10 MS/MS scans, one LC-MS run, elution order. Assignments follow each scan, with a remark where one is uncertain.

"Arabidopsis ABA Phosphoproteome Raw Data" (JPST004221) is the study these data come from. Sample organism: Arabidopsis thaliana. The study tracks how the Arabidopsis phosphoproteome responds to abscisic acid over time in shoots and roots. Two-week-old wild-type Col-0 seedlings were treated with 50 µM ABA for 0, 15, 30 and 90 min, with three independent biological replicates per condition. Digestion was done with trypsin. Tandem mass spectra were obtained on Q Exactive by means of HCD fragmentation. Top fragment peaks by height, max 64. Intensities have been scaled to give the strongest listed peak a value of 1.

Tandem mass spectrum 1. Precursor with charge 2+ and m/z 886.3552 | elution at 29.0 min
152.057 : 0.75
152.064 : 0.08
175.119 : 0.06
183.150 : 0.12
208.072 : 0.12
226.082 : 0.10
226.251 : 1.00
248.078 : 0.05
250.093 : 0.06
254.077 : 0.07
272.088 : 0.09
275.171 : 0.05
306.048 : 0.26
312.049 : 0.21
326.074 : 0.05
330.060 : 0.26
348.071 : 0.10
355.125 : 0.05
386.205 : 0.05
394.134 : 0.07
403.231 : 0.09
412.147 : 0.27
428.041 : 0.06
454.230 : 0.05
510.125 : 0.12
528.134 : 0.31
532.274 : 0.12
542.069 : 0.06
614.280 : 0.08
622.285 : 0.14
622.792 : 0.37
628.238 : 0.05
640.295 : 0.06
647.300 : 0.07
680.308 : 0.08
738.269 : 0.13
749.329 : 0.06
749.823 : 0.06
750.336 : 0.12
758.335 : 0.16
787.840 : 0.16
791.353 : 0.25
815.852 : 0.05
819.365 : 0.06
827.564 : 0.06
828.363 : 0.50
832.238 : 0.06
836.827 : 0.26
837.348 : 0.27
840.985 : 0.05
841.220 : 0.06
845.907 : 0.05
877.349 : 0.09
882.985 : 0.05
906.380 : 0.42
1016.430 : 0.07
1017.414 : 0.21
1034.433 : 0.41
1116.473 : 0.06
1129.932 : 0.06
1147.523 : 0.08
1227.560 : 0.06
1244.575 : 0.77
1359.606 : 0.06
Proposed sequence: GTS(+79.97)SDPIQDGSDEQQK
Est. probability: 75%
Other possibilities: GT(+79.97)SSDPIQDGSDEQQK (10%); GTSS(+79.97)DPIQDGSDEQQK (10%)
Same sequence; the site is what is uncertain.
Source protein: WD repeat-containing protein LWD1 (LWD1, Q9LPV9) | Measured neutral mass: 1770.696 Da
Fragment matches (best match):
y2: 275.171
y3: 403.231
y4: 532.274
y5: 647.300
y7: 791.353
y8: 906.380
y9: 1034.433
y10: 1147.523
y11: 1244.575
y11++: 622.792
y12: 1359.606
y12++: 680.308
b3: 326.074
b5: 528.134
b7: 738.269
y3-NH3: 386.205
y9-H2O: 1016.430
y9-NH3: 1017.414
y11-NH3: 1227.560
y11-NH3++: 614.280
y14-H3PO4++: 758.335
b5-H2O: 510.125
b7-H3PO4: 640.295
precursor-H2O++: 877.349
internal-DPIQ: 454.230

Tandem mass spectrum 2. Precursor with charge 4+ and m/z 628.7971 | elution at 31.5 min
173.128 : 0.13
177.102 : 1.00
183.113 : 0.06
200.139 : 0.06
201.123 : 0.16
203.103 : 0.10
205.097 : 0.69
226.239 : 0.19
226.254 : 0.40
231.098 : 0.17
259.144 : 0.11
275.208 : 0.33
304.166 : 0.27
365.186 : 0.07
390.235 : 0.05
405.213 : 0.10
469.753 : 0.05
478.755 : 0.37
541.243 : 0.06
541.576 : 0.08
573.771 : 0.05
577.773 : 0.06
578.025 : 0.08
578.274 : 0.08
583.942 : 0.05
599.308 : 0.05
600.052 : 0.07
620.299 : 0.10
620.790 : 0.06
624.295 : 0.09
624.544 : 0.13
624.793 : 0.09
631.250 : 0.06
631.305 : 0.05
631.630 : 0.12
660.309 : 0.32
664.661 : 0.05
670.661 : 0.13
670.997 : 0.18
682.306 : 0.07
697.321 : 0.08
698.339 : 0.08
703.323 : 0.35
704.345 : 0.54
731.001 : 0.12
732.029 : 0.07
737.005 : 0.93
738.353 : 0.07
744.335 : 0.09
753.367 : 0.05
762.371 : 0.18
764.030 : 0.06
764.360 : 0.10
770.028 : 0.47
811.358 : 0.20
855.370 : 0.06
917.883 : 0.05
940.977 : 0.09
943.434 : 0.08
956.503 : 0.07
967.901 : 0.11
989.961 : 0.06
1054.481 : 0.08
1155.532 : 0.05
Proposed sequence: GFVTESAAKPEGTNS(+79.97)PPEKDDKK
Est. probability: 70%
Other possibilities: GFVTESAAKPEGT(+79.97)NSPPEKDDKK (20%)
Same sequence; the site is what is uncertain.
Measured neutral mass: 2511.159 Da
Fragment matches (best match):
y2: 275.208
y3: 390.235
y8: 956.503
y8++: 478.755
y14++: 811.358
y14+++: 541.243
y15+++: 583.942
y18++: 989.961
y18+++: 660.309
y19++: 1054.481
y19+++: 703.323
y20+++: 737.005
y21+++: 770.028
y21++++: 577.773
b2: 205.097
b3: 304.166
b4: 405.213
y8-H2O++: 469.753
y14-H3PO4++: 762.371
y18-H3PO4++: 940.977
a2: 177.102
precursor-H2O++++: 624.295
precursor-NH3++++: 624.544
internal-VT-CO: 173.128
internal-VT-H2O: 183.113
internal-AK: 200.139
internal-VT: 201.123
internal-TE-CO: 203.103
internal-TE: 231.098
internal-PPEKDD: 682.306
y14+++ isotope: 541.576
y21++++ isotope: 578.025
y21++++ 2nd isotope: 578.274
precursor-NH3++++ isotope: 624.793

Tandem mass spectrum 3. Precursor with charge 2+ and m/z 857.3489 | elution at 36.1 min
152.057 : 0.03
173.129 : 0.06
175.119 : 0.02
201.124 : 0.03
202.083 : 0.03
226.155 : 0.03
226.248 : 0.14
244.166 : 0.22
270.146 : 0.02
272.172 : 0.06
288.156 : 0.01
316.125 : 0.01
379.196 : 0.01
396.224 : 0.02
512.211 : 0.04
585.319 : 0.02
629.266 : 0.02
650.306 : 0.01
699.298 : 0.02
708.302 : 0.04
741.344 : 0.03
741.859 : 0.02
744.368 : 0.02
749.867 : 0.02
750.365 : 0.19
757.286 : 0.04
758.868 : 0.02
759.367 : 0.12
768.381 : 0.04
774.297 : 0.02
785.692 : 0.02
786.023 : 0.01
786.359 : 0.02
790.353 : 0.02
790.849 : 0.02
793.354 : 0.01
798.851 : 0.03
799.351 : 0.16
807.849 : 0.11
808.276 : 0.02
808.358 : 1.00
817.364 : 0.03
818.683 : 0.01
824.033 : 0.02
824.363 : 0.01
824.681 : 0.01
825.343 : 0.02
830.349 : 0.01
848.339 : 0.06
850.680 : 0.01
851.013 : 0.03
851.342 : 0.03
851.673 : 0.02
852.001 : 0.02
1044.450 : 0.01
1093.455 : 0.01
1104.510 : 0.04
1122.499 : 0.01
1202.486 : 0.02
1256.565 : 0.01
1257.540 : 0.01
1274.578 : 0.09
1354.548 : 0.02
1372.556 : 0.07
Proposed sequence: SLSAS(+79.97)GSFRNDST(+79.97)PK
Est. probability: 60%
Other possibilities: SLSASGS(+79.97)FRNDST(+79.97)PK (15%); SLSAS(+79.97)GSFRNDS(+79.97)TPK (15%); something unlisted (10%)
Same sequence; the site is what is uncertain.
Measured neutral mass: 1712.683 Da
Fragment matches (best match):
y2: 244.166
y4: 512.211
y8: 1044.450
y13++: 757.286
b2: 201.124
b3: 288.156
b11: 1202.486
y2-H2O: 226.155
y11-H3PO4: 1257.540
y11-H3PO4++: 629.266
y13-H3PO4++: 708.302
b3-H2O: 270.146
b11-H3PO4: 1104.510
b13-H3PO4: 1372.556
a2: 173.129
precursor-H3PO4++: 808.358
precursor-H2O++: 848.339

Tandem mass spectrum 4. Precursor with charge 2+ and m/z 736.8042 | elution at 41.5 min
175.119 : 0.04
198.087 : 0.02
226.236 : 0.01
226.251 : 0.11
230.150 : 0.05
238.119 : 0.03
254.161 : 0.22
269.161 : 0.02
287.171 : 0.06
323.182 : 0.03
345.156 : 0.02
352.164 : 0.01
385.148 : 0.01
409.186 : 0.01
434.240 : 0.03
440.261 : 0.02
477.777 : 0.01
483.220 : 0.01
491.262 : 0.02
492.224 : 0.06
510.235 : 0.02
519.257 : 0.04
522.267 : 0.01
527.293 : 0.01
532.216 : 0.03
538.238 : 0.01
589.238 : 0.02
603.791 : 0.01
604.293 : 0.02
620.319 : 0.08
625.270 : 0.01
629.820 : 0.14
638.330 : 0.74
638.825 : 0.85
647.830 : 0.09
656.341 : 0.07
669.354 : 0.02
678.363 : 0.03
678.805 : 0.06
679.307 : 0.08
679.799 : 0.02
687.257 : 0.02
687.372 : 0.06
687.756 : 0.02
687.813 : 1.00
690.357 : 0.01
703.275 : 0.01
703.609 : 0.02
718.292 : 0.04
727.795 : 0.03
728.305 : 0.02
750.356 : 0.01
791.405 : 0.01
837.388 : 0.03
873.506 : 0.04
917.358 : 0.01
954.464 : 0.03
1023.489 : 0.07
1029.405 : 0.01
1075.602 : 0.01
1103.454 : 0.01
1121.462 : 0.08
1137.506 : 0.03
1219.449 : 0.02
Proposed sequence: RPS(+79.97)YTYSPVS(+79.97)R
Est. probability: 95%
Other possibilities: nothing close
Mods: phosphorylation on S3 and phosphorylation on S10 | Mass error: +2.7 ppm | Measured neutral mass: 1471.594 Da
Fragment matches:
y1: 175.119
y4: 538.238
y5: 625.270
y9: 1219.449
b2: 254.161
y4-H3PO4: 440.261
y5-H3PO4: 527.293
y6-H3PO4: 690.357
y7-H3PO4: 791.405
y8-H3PO4: 954.464
y9-H3PO4: 1121.462
b3-H3PO4: 323.182
b6-H3PO4: 750.356
b7-H3PO4: 837.388
b7-H2O: 917.358
precursor-H3PO4++: 687.813
precursor-H2O++: 727.795

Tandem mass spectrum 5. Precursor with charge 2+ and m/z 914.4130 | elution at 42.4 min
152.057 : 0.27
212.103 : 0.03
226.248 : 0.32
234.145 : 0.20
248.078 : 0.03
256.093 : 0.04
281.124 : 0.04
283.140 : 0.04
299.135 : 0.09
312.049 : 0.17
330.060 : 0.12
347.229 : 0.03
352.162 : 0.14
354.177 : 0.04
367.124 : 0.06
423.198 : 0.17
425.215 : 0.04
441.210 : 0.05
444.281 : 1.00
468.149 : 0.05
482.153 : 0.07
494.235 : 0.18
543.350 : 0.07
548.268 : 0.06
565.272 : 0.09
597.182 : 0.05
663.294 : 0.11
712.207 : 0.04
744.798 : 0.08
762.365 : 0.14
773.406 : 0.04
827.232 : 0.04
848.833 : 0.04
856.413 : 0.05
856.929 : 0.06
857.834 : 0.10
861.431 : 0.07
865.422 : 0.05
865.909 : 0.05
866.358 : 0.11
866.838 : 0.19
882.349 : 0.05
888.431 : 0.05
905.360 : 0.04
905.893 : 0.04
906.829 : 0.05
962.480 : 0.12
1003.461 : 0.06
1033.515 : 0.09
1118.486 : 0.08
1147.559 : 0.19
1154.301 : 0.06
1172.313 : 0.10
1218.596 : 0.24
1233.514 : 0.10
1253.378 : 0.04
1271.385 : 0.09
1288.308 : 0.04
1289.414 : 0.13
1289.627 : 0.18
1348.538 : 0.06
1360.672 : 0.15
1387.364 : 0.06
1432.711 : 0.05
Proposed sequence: ASS(+79.97)AAAAANATVVDSNAEK
Est. probability: 70%
Other possibilities: AS(+79.97)SAAAAANATVVDSNAEK (25%)
Same sequence; the site is what is uncertain.
Measured neutral mass: 1826.811 Da
Fragment matches (best match):
y5: 548.268
y6: 663.294
y7: 762.365
y8: 861.431
y9: 962.480
y10: 1033.515
y11: 1147.559
y12: 1218.596
y13: 1289.627
y14: 1360.672
b5: 468.149
y11-H2O++: 565.272
b4-H3PO4: 299.135
b6-H3PO4: 441.210
precursor-H3PO4++: 865.422
precursor-NH3++: 905.893

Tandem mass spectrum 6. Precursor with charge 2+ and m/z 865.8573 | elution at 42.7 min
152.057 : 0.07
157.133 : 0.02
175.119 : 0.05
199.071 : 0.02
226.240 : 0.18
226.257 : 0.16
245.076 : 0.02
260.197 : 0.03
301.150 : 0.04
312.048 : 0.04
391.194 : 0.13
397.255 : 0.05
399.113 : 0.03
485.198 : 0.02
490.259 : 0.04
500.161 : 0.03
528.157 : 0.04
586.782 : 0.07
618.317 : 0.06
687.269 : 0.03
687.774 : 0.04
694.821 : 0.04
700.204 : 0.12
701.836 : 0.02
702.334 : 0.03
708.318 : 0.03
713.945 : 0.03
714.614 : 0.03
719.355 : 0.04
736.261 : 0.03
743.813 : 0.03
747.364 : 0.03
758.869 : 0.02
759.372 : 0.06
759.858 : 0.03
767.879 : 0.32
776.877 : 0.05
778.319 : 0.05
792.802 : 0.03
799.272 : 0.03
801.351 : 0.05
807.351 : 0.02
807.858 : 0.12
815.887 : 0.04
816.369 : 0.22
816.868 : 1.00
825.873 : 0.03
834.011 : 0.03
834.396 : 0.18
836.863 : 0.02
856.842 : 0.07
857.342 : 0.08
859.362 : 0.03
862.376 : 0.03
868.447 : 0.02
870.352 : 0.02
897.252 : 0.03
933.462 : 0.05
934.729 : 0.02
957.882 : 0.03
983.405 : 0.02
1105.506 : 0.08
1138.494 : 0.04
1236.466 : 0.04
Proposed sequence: KGDS(+79.97)DLS(+79.97)NEEVHLK
Est. probability: 90%
Other possibilities: nothing close
Mods: phosphorylation on S4 and phosphorylation on S7 | Mass error: +2.3 ppm | Measured neutral mass: 1729.700 Da
Fragment matches:
y2: 260.197
y3: 397.255
y7: 868.447
b3: 301.150
b12++: 736.261
b13++: 792.802
b5-H3PO4: 485.198
b11-H3PO4: 1236.466
b12-H3PO4++: 687.269
b13-H3PO4++: 743.813
precursor-H3PO4++: 816.868
precursor-H2O++: 856.842
precursor-NH3++: 857.342
b12-H3PO4++ isotope: 687.774

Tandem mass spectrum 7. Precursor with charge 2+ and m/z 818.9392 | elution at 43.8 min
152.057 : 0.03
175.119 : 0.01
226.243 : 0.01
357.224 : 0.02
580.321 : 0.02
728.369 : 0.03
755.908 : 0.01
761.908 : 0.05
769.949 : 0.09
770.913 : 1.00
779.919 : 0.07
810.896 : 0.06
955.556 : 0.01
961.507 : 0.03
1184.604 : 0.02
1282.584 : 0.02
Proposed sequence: VEGLGKPLKSLNSS(+79.97)K
Est. probability: 25%
Other possibilities: VEGLGKPLKSLNS(+79.97)SK (20%); VEGLGKPLKS(+79.97)LNSSK (15%); something unlisted (40%)
Same sequence; the site is what is uncertain.
Measured neutral mass: 1635.864 Da
Fragment matches (best match):
y9-H3PO4: 955.556
precursor-H3PO4++: 769.949

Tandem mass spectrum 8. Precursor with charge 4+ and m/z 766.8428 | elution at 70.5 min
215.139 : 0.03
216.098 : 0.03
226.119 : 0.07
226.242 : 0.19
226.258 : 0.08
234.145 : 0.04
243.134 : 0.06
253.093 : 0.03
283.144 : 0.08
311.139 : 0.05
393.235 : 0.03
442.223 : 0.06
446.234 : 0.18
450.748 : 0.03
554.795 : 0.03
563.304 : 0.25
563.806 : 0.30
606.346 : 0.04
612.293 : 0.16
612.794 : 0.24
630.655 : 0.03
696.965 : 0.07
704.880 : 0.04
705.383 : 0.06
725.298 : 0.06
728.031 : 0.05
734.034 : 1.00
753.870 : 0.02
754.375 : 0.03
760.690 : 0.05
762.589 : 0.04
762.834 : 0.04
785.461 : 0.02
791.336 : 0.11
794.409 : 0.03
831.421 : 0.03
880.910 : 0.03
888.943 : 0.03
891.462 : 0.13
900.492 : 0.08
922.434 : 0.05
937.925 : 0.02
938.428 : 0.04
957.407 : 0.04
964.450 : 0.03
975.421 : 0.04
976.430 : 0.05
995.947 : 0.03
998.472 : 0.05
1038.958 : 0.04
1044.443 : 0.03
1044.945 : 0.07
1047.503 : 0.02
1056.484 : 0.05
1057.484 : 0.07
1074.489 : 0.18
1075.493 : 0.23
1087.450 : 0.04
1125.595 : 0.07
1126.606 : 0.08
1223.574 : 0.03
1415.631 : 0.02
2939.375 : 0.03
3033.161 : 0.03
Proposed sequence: S(+79.97)NDSYGHLAISETHSHDLEPGMTTASVK
Est. probability: 15%
Other possibilities: SNDSY(+79.97)GHLAISETHSHDLEPGMTTASVK (10%); SNDSYGHLAIS(+79.97)ETHSHDLEPGMTTASVK (10%); SNDSYGHLAISETHS(+79.97)HDLEPGMTTASVK (10%); something unlisted (55%)
Same sequence; the site is what is uncertain.
Measured neutral mass: 3063.342 Da
Fragment matches (best match):
y6: 606.346
y8: 794.409
y9: 891.462
y9++: 446.234
b19++: 1087.450
b19+++: 725.298
y20-NH3++: 1047.503
precursor-NH3++++: 762.589
precursor-NH3++++ isotope: 762.834

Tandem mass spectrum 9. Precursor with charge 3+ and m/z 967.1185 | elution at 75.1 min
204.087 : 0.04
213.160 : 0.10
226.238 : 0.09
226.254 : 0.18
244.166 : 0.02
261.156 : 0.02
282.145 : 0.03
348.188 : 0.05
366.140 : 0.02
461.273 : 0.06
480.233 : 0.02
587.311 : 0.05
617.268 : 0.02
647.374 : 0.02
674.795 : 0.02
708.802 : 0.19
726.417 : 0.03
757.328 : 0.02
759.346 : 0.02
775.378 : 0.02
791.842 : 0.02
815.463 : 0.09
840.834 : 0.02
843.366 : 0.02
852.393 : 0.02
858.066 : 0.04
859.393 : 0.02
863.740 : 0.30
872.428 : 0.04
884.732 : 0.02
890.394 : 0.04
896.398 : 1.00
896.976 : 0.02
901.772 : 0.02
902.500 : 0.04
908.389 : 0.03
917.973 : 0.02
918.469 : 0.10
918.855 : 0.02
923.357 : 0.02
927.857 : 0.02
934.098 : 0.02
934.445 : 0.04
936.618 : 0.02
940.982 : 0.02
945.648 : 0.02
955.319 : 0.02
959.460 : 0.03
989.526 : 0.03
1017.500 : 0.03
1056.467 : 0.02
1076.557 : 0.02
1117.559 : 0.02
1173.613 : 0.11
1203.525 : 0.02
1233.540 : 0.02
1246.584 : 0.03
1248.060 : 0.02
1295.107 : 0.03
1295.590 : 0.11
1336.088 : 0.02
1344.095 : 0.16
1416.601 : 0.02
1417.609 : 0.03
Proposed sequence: VLPPSPENHISGGC(+57.02)GGS(+79.97)PSSSPASVLSNK
Est. probability: 45%
Other possibilities: VLPPSPENHIS(+79.97)GGC(+57.02)GGSPSSSPASVLSNK (40%); VLPPS(+79.97)PENHISGGC(+57.02)GGSPSSSPASVLSNK (5%)
Same sequence; the site is what is uncertain.
Measured neutral mass: 2898.334 Da
Fragment matches (best match):
y2: 261.156
y3: 348.188
y4: 461.273
y6: 647.374
y8: 815.463
y9: 902.500
y10: 989.526
y11: 1076.557
y12: 1173.613
y12++: 587.311
y19++: 908.389
y24++: 1203.525
y27++: 1344.095
y27+++: 896.398
y28+++: 934.098
b2: 213.160
y19-H3PO4++: 859.393
y26-H3PO4++: 1246.584
y27-H3PO4++: 1295.107
internal-PPS: 282.145

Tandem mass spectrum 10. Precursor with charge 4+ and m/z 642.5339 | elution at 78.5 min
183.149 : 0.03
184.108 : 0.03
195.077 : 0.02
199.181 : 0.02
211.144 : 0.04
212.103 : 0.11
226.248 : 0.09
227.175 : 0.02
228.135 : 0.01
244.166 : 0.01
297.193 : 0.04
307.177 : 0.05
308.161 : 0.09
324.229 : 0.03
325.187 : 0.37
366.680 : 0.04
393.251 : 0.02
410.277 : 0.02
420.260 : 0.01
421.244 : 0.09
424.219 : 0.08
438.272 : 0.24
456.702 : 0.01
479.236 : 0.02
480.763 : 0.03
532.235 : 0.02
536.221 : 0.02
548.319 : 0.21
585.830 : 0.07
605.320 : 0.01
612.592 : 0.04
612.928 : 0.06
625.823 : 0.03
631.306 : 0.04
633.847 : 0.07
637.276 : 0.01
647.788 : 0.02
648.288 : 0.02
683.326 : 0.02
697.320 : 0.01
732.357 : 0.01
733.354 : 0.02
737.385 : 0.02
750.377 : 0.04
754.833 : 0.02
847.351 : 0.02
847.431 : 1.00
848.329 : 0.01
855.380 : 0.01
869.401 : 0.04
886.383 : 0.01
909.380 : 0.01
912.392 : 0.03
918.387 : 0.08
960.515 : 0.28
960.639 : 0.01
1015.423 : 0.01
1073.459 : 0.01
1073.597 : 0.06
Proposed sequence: SKDSNVTPDDDVSGMRS(+79.97)PSAFFK
Est. probability: 60%
Other possibilities: SKDSNVTPDDDVSGMRSPS(+79.97)AFFK (20%); SKDSNVTPDDDVS(+79.97)GMRSPSAFFK (10%)
Same sequence; the site is what is uncertain.
Measured neutral mass: 2566.106 Da
Fragment matches (best match):
y11++: 647.788
y12++: 697.320
y13++: 754.833
y16++: 918.387
y16+++: 612.592
b5: 532.235
b6: 631.306
b7: 732.357
b7++: 366.680
b12++: 637.276
y3-NH3: 424.219
y16-H3PO4++: 869.401
y16-H2O++: 909.380
y16+++ isotope: 612.928
y11++ isotope: 648.288
Probably mixed in: NPILPSDPYLR/2 at m/z 642.85, with b2 212.103, b3 325.187, b4 438.272, y4 548.319, b7 737.385, y6 750.377, y7 847.431, y8 960.515, y9 1073.597